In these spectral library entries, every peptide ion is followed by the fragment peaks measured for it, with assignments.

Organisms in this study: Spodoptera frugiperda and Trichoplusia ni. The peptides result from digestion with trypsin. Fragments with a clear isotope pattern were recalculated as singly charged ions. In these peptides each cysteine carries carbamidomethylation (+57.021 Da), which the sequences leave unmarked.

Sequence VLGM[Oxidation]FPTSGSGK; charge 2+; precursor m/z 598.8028
110.072=26
120.081=34 "imm. F"
124.040=17
129.066=26
129.102=33 "y1-H2O"
130.087=11 "y1-NH3"
133.043=7
136.076=20
141.066=6
145.097=17
147.113=15 "y1"
154.050=8
156.077=12
158.092=7
171.077=6
171.113=7
173.092=13
173.129=22
175.119=40
185.165=100 "a2"
187.144=60
188.038=12
201.124=13
204.135=8 "y2"
205.064=22
213.160=34 "b2"
215.139=16
216.134=7
219.149=7
226.118=8
233.165=11
235.075=7
244.073=6
267.114=10
270.181=23 "b3"
272.070=14
272.171=7
274.121=7
288.203=13
290.081=7
318.149=10 "internal-LGM[Oxidation]"
348.189=11 "y4"
352.131=6 "internal-GM[Oxidation]F"
417.214=6 "b4"
435.220=22 "y5"
452.224=10
522.306=8
536.268=9 "y6"
615.312=9 "y7-H2O"
633.321=84 "y7"
641.299=11
650.367=12
679.352=9
723.382=8
756.325=13
776.370=6
780.390=38 "y8"
793.395=16
869.411=12
879.433=11
906.477=10
920.447=38 "y10-CH4SO"
980.484=36
984.446=19 "y10"
Confidence: 99%

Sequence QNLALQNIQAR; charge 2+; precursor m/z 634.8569
110.072=22
115.051=16
120.081=16
129.102=67
130.086=14
136.076=27
147.113=23
158.092=16 "y1-NH3"
175.119=62 "y1"
181.061=15
183.113=11
197.103=18
198.088=23
200.139=14 "internal-NL-CO"
225.098=58 "b2-H2O"
226.082=34 "b2-NH3"
228.134=19 "internal-NL"
230.077=27
230.150=16
243.109=54 "b2"
246.127=13
246.155=17 "y2"
255.146=14
258.144=14
272.172=83
294.147=51
311.173=42
326.109=17
328.172=15
338.182=21 "b3-H2O"
339.166=93 "b3-NH3"
344.120=15
356.193=46 "b3"
365.179=12
374.215=18 "y3"
409.219=15 "b4-H2O"
410.201=44 "b4-NH3"
429.209=20
469.276=11 "internal-LQNI"
487.291=41
551.286=31
586.358=19
601.341=50 "y5"
614.372=11
650.357=21 "b6-H2O"
654.340=15
699.377=20
712.376=23 "y6-NH3"
729.400=94 "y6"
749.418=46
801.436=11
813.418=29
818.463=19
842.484=95 "y7"
913.522=100 "y8"
926.541=28
939.536=19
967.540=13
995.534=12
996.542=20
1026.606=48 "y9"
1233.659=11
1250.696=31
1266.696=74
Confidence: 99%

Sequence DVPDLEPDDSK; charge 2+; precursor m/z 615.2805
110.072=34
120.081=53
127.087=8
129.066=8
129.102=52 "y1-H2O"
130.087=21 "y1-NH3"
132.077=7
136.076=28
141.102=8
147.113=41 "y1"
158.093=9
169.097=9
169.134=11
173.129=12
175.119=56
183.055=100
183.149=8
185.092=25
185.128=7
187.108=65 "a2"
197.129=14
200.139=15
201.124=12
211.144=7
213.087=58
215.102=7 "b2"
215.138=10
223.156=7
228.077=20
228.134=17
234.145=37 "y2"
242.150=9
243.110=18
243.135=20
257.126=15
258.145=11
268.144=19
283.146=9
296.196=15
298.175=8
322.212=9
324.190=8
326.171=21 "internal-PDL"
328.114=12 "internal-PDD"
333.177=8
341.216=13
349.171=13 "y3"
427.220=7
455.213=14 "internal-PDLE"
543.242=10 "y5-H2O"
561.252=83 "y5"
662.295=8
672.282=14 "y6-H2O"
690.296=10 "y6"
775.388=10
803.376=23 "y7"
822.396=11
874.448=11
890.423=15
918.402=26 "y8"
923.449=7
987.536=8
1003.507=12
1015.456=27 "y9"
Confidence: 99%